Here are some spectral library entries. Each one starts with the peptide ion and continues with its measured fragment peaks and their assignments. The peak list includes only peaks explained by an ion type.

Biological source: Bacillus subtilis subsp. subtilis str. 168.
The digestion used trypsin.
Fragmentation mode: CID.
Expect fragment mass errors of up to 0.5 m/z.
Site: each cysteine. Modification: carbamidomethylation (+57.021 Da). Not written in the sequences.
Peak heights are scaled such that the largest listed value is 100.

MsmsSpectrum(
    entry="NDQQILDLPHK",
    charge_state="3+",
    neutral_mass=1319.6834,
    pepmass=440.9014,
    moz=[230.00, 305.14, 361.82, 381.17, 418.04, 482.41, 486.19, 494.36, 546.43, 604.02, 609.01, 610.03, 722.46],
    int=[5, 2, 9, 5, 8, 8, 2, 3, 25, 29, 100, 8, 2],
    ann=["b2", "y5(2+)", "y6(2+)", "y3", "y7(2+)", "y8(2+)", "b4", "y4", "y9(2+)", "y10(2+)", "y5", "y5 isotope", "y6"]
)
Confidence: 99%